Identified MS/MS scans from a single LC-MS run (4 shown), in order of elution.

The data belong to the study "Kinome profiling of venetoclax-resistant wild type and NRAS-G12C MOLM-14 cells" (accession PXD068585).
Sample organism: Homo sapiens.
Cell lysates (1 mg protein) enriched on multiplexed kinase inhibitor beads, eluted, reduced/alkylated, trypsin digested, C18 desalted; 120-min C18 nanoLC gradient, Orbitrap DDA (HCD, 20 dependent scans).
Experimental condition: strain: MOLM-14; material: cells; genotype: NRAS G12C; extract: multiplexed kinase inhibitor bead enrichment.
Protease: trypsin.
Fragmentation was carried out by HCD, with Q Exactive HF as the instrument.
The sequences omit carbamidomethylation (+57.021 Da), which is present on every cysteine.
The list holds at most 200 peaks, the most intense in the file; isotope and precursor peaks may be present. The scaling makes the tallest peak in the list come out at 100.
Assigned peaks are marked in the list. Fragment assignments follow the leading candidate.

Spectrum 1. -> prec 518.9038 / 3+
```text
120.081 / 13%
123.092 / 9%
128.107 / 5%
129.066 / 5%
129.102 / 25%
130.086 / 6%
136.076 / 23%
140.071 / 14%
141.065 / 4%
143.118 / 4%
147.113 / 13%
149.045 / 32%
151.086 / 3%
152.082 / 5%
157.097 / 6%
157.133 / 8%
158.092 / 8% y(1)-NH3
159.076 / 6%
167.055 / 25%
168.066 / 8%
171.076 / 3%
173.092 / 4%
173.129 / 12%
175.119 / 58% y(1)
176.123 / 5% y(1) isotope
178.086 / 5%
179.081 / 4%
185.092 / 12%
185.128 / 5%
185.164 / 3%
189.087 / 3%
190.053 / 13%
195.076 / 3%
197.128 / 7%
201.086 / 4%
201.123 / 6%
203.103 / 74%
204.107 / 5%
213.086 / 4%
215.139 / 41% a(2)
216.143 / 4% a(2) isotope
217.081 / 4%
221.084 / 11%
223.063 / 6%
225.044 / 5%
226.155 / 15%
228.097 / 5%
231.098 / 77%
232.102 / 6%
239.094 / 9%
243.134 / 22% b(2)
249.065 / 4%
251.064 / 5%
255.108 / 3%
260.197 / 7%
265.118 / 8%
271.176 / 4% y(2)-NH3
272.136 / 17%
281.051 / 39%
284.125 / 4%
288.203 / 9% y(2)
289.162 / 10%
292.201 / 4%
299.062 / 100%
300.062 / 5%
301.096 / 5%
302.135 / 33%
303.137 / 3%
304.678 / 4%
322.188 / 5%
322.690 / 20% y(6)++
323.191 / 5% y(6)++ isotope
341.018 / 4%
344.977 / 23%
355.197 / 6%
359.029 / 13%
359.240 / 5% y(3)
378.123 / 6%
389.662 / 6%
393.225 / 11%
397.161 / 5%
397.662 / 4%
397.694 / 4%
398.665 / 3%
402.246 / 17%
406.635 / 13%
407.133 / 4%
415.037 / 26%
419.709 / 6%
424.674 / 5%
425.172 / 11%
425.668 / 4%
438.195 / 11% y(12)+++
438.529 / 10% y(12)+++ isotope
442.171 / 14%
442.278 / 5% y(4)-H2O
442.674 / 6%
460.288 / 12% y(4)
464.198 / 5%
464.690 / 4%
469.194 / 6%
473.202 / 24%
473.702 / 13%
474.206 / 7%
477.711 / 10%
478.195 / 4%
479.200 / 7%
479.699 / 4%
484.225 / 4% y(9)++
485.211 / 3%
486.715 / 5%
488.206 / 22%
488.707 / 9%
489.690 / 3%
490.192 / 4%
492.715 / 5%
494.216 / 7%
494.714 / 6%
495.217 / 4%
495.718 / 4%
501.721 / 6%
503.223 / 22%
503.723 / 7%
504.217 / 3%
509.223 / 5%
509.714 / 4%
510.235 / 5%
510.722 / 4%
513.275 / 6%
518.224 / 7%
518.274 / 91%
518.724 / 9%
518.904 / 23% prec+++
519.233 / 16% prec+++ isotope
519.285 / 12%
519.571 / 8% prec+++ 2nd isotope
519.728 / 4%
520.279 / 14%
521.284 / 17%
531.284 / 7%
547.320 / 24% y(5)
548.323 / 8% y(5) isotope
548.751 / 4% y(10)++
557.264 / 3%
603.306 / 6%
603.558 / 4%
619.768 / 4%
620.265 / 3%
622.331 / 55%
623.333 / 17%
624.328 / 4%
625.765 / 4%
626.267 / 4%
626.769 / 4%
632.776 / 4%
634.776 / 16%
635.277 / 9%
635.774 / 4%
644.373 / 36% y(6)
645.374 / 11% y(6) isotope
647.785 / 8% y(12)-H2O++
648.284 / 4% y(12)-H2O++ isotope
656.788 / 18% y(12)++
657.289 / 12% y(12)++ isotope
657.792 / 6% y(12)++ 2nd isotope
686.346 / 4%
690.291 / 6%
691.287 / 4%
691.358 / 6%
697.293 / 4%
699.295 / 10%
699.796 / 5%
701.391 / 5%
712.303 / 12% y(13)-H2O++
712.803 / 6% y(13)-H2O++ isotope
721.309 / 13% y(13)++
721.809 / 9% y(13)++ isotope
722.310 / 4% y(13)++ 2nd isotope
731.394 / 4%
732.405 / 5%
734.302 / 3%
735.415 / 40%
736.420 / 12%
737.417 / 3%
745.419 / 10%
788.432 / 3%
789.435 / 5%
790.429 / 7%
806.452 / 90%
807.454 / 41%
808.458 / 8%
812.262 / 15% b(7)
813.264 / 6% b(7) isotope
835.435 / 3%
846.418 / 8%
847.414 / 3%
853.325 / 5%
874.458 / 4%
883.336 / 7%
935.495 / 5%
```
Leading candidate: LESEEEGVPSTAIR plus a calcium ion in place of two protons (+37.947 Da), site not determined (confidence 90%)
Organism: Homo sapiens

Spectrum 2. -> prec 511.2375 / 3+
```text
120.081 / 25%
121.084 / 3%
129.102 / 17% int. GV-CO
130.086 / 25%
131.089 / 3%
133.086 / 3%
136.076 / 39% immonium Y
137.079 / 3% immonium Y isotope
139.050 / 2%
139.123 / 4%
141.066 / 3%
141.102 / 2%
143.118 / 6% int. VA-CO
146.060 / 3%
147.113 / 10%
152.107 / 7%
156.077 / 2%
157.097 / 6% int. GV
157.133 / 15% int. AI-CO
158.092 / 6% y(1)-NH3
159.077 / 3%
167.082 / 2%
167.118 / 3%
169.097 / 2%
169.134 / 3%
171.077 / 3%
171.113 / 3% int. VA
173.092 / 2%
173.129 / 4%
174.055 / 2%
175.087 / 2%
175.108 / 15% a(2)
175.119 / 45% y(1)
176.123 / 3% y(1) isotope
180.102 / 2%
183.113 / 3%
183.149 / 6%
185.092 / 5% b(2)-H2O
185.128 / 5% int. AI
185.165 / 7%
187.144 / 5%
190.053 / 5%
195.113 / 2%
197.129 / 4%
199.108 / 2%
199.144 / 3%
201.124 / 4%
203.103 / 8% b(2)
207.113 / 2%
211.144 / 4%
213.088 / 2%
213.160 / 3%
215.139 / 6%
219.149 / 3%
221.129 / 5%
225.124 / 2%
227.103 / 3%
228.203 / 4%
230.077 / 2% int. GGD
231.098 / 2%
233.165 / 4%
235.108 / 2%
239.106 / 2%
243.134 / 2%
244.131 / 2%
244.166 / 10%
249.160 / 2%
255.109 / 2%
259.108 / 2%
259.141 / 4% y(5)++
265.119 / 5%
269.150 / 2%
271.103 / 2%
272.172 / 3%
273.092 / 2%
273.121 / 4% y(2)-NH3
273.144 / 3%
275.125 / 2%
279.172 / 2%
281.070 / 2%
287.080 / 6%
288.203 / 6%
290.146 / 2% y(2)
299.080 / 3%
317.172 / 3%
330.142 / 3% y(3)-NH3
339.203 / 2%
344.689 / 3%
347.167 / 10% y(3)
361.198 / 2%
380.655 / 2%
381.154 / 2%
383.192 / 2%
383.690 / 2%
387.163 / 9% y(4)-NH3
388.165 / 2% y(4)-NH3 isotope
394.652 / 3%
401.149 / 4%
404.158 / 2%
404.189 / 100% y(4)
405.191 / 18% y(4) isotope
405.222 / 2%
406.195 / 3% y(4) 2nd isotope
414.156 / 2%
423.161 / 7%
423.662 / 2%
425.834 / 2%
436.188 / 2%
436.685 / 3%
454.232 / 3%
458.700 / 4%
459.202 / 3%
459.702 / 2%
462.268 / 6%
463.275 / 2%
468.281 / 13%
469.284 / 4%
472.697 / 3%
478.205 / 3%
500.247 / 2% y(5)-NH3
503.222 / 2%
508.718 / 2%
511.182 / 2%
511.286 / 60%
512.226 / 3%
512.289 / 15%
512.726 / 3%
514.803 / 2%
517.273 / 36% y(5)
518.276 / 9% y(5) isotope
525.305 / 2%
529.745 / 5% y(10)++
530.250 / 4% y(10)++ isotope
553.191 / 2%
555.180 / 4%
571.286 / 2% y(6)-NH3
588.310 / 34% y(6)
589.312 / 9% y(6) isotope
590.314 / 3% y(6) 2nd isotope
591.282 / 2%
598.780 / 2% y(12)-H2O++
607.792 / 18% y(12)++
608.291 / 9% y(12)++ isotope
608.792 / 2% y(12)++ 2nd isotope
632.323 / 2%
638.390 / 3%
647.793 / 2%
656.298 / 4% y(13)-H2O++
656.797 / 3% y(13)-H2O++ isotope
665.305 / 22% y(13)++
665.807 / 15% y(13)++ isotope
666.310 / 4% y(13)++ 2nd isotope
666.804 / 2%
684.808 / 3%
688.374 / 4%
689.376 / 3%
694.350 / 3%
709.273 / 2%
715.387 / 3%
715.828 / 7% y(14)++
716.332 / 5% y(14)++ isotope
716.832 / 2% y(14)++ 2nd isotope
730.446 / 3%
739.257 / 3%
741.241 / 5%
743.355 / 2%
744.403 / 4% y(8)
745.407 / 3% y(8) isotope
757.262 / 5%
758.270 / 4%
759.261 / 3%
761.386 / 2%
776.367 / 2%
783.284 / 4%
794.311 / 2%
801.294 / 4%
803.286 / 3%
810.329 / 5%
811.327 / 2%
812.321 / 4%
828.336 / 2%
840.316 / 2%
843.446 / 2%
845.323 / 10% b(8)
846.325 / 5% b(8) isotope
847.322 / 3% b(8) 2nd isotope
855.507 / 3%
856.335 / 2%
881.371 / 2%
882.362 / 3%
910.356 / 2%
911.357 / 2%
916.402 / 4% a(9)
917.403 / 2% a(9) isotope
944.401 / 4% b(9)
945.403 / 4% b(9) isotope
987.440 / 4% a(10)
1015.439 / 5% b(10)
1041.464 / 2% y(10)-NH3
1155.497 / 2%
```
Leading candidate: TTDGVYEGVAIGGDR and a sodium ion in place of a proton (+21.982 Da), position not fixed by the fragments (confidence 90%)
Organism: Homo sapiens

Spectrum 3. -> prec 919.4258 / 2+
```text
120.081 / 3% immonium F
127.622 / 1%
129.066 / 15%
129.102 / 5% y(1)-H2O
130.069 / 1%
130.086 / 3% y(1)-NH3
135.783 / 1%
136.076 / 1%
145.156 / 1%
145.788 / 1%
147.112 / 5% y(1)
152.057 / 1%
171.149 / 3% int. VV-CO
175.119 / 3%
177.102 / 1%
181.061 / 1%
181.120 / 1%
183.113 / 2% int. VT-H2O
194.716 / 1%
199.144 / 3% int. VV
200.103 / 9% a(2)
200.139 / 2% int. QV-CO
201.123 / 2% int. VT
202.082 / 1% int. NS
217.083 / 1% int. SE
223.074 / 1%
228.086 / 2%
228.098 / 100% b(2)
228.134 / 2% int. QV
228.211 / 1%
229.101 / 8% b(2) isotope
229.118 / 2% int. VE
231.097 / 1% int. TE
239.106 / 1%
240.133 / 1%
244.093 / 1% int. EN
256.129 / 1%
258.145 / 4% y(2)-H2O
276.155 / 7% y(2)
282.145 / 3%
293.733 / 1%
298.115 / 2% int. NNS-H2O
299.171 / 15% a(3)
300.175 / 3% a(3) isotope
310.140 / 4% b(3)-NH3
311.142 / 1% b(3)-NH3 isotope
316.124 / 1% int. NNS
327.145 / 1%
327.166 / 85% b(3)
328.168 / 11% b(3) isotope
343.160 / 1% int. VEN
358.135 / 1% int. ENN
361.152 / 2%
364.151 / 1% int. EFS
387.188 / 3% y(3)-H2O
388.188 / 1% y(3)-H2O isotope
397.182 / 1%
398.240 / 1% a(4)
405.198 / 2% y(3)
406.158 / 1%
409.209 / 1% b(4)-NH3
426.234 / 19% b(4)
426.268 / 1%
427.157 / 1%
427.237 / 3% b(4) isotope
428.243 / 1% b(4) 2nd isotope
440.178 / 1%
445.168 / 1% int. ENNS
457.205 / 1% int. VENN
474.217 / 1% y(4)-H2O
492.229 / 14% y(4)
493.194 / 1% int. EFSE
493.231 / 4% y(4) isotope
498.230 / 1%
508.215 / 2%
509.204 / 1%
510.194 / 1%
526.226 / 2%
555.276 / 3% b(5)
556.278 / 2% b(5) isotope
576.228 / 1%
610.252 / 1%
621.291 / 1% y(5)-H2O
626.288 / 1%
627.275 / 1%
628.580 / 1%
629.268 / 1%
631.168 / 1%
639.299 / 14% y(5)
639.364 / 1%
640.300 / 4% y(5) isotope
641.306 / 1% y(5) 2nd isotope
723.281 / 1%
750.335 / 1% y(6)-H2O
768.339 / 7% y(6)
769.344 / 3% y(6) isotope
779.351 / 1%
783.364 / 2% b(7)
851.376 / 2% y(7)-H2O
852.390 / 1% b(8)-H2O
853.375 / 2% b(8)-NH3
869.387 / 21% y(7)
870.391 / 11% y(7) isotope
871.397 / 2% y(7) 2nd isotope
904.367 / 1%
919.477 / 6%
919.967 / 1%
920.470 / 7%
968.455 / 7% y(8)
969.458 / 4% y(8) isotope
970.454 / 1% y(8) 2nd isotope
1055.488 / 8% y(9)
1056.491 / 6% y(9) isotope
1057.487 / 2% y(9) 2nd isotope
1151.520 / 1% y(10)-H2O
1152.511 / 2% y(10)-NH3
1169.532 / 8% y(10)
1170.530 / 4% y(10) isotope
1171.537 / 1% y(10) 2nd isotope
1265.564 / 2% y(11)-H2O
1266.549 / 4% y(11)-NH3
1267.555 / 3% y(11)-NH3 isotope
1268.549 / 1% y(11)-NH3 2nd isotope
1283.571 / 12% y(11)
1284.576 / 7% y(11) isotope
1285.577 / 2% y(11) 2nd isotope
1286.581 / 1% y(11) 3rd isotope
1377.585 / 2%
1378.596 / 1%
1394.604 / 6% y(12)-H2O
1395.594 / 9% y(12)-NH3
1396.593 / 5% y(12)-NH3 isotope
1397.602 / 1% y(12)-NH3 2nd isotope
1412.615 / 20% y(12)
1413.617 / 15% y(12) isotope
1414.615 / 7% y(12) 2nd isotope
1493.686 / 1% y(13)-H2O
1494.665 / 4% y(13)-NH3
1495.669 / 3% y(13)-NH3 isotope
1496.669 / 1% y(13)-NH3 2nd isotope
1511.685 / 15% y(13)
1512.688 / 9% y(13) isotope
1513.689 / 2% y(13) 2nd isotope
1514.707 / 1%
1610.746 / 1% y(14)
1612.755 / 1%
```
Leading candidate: (ac)-GQVVENNSVTEFSEEK (confidence 85%)
Calculated monoisotopic mass: 1836.8378 Da; Precursor error: -0.4 ppm; Bonds covered: 14 of 15; Organism: Homo sapiens

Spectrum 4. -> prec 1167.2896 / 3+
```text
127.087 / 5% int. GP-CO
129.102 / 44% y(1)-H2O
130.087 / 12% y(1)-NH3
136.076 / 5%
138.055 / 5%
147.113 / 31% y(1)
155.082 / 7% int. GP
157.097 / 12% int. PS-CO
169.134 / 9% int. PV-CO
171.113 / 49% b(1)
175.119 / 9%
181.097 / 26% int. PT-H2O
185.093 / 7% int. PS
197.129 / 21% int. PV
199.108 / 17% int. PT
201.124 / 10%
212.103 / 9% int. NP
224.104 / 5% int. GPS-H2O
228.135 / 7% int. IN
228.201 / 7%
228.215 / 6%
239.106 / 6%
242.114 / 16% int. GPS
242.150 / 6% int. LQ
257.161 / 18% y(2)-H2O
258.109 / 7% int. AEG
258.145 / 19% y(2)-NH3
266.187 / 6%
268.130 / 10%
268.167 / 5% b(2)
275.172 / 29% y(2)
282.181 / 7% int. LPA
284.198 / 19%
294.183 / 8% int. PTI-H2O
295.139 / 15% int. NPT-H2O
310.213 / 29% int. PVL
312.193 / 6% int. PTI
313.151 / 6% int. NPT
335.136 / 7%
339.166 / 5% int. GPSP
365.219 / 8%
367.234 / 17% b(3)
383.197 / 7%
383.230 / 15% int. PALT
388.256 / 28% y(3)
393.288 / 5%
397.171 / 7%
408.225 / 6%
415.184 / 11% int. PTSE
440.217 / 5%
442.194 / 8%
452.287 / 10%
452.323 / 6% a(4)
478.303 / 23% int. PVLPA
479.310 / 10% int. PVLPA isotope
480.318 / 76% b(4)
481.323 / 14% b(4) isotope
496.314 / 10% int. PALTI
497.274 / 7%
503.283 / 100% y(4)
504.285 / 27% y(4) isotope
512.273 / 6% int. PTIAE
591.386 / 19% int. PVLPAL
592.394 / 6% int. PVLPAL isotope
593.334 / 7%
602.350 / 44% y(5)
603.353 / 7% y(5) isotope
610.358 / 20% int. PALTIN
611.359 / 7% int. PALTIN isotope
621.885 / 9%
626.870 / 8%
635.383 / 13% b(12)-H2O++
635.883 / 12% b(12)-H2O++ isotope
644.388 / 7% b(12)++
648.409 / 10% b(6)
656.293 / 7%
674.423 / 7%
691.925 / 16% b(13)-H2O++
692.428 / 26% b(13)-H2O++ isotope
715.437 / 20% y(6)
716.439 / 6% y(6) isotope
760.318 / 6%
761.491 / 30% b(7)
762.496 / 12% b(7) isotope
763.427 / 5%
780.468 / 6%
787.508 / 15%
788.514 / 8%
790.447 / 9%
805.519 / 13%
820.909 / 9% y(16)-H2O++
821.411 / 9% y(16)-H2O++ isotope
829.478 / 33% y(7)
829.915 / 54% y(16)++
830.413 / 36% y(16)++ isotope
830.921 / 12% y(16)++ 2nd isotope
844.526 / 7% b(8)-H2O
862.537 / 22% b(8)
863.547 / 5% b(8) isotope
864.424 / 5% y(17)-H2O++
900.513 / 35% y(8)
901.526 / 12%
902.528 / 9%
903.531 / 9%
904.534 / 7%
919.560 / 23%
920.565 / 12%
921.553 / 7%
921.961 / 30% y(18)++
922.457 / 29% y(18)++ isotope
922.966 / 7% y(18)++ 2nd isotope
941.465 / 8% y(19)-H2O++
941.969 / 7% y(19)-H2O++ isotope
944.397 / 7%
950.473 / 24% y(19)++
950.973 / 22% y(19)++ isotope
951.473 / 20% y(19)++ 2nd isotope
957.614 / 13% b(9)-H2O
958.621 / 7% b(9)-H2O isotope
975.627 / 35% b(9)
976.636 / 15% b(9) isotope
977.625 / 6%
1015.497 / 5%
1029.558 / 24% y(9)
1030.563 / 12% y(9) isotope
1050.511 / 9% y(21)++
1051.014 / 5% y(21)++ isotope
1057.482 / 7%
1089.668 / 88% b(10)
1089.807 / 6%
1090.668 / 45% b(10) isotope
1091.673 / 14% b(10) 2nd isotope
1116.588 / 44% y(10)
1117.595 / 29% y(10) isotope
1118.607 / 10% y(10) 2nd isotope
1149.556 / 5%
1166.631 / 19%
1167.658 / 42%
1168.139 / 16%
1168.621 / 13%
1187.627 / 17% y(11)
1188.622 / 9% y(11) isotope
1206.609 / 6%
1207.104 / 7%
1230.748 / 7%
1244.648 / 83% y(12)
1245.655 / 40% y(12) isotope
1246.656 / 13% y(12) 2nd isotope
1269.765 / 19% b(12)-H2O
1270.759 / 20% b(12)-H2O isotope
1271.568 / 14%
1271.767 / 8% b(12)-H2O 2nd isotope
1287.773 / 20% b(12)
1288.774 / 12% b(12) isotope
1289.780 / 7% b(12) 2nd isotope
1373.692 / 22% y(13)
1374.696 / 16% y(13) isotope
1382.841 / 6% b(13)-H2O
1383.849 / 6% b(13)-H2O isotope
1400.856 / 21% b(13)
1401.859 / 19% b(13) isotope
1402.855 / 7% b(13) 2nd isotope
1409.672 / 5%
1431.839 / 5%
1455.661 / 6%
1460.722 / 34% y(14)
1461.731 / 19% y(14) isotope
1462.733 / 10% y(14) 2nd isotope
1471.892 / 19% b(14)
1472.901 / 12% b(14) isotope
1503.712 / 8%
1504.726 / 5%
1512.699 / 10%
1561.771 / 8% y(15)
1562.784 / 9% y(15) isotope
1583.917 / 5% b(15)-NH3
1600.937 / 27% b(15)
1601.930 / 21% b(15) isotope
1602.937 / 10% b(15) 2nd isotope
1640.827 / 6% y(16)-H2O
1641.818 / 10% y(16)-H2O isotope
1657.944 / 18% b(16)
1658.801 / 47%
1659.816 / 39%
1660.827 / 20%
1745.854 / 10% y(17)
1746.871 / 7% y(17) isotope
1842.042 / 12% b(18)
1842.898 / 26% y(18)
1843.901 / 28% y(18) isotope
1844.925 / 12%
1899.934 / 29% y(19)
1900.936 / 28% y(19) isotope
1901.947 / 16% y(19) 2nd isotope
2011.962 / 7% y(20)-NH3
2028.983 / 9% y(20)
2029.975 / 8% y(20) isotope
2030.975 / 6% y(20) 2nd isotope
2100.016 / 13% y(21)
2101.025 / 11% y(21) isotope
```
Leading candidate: (ac)-KPVLPALTINPTIAEGPSPTSEGASEANLVDLQK (confidence 85%)
Calculated monoisotopic mass: 3498.8457 Da; Precursor error: +0.4 ppm; Bonds covered: 31 of 33; Organism: Homo sapiens